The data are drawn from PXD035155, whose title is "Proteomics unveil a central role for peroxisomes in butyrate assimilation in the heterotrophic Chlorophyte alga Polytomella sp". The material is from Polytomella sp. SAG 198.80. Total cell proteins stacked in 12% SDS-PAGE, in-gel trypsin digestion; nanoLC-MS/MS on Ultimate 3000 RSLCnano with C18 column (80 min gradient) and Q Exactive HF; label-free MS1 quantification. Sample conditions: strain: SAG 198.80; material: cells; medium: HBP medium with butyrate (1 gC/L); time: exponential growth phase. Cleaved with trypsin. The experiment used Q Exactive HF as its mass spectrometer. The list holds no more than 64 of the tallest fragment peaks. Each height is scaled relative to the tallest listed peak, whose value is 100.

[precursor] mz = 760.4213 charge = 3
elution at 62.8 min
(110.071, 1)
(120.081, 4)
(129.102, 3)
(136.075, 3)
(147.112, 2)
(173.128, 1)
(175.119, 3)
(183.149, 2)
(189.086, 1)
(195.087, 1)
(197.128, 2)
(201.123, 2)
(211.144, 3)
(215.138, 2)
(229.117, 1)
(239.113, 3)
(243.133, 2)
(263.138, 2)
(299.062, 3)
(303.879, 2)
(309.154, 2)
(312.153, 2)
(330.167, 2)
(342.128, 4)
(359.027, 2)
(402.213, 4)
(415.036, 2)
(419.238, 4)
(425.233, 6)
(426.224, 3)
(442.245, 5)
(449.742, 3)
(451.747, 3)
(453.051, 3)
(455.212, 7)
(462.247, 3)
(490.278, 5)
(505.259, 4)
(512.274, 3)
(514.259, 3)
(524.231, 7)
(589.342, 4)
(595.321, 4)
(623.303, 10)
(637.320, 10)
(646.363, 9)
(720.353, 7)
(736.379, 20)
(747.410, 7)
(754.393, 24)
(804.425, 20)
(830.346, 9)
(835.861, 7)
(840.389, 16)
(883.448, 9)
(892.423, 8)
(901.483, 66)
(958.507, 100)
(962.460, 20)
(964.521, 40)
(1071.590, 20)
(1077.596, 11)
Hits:
1. VPEDLSIPIIMIGPGTGVAPFR: very strong
PTMs: none; Formula: C105H171N25O29S; Share of listed intensity explained: 68%; Bond coverage: 13 of 21; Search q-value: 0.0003
Marked peaks: 958.507 = y10, 901.483 = y9, 964.521 = b9, 754.393 = b7, 736.379 = b7-18, 1071.590 = y11, 804.425 = y8, 623.303 = b6-18, 646.363 = y6, 747.410 = y7, 455.212 = int. PEDL, 490.278 = y4, 442.245 = y9-18^2+, 589.342 = y5, 402.213 = y3-17, 419.238 = y3, 342.128 = int. PED, 120.081 = imm F, 211.144 = int. IP, 175.119 = y1, 197.128 = b2, 183.149 = int. IP-28, 201.123 = int. LS, 229.117 = int. DL, 173.128 = int. LS-28